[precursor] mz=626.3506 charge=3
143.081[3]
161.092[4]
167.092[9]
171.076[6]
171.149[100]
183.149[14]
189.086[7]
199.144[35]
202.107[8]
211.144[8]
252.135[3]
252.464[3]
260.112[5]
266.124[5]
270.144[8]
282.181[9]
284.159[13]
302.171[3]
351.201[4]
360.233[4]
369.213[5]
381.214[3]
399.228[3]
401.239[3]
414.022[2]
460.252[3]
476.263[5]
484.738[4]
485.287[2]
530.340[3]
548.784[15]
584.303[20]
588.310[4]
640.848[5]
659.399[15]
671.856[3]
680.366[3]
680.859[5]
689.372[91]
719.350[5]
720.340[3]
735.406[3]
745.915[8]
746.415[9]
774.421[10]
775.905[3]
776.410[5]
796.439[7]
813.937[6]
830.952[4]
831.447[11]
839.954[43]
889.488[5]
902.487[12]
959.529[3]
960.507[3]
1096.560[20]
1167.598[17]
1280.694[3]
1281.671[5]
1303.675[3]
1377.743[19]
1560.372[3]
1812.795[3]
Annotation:
171.149 a2
689.372 y11 2+
839.954 y14 2+
199.144 b2
584.303 y9 2+
1096.560 y8
1377.743 y11
1167.598 y9
659.399 y5
548.784 y8 2+
183.149 internal LP-CO
284.159 internal STL-H2O
902.487 y7
831.447 y14-NH3 2+
774.421 y6
746.415 y12 2+ isotope
282.181 internal PIA
211.144 internal LP
745.915 y12 2+
189.086 internal ST
796.439 y13 2+
171.076 internal ST-H2O
476.263 internal PIAH[+57.0215]
266.124 internal AH[+57.0215]
889.488 y15 2+
640.848 y10 2+
719.350 internal PIAH[+57.0215]QD
369.213 b4-H2O
680.859 y11-NH3 2+
830.952 y14-H2O 2+
161.092 internal ST-CO
360.233 y3
1280.694 y10
401.239 internal VSTL
302.171 internal STL
680.366 y11-H2O 2+
Sequence: VVSTLPIAH[+57.0215]QDWLRGK
Probability: 0.85
Runners-up: none
Modified residues: carbamidomethylation on H9; Backbone bonds with an ion: 12 of 15

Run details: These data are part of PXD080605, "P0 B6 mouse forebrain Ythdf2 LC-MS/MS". Sample details: organism: Mus musculus; strain: C57BL/6; material: forebrain; time: postnatal day 0; genotype: wild type; treatment: IgG control pull-down; extract: co-immunoprecipitation, in-gel digest. Digestion enzyme: trypsin. The fragmentation method was HCD, and the measurements were made on Q Exactive Plus.